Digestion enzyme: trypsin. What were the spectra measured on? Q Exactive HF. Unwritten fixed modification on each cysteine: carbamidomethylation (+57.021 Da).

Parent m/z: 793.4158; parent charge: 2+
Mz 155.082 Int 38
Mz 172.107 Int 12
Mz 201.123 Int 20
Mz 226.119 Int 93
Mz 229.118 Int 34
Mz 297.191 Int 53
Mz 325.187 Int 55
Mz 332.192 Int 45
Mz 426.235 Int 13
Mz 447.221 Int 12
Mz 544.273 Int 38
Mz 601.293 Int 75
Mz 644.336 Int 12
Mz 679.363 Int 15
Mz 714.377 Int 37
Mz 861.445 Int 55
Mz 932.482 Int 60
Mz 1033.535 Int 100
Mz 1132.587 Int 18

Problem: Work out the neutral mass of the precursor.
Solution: 1584.817 Da, from (m/z − 1.00728) × 2.

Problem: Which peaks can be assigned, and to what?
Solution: y4 (332.192); y5 +N(+0.98) (447.221); y6 +P (544.273); y7 +G (601.293); y8 +L (714.377); y9 +F (861.445); y10 +A (932.482); y11 +T (1033.535); y12 +V (1132.587); y15++ +PGA (679.363); b2 +VE (229.118); a2 (201.123); internal-PG (155.082); internal-PGA (226.119); internal-PGAV (325.187); internal-PGAVT (426.235)

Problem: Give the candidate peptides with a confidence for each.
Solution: VEPGAVTAFLGPN(+0.98)GAGK
Posterior probability: 98%

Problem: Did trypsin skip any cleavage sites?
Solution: It has none.

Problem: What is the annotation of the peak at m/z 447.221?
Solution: Identity of m/z 447.221: y5 - the last 5 residues (NGAGK), charge 1+.

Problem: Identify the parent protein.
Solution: ABC transporter domain-containing protein (MLI01_23420, A0A4Y4BBI9, Microbacterium maritypicum), residues 29 to 45 (shared; other genes: 3).

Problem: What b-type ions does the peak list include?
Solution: b2.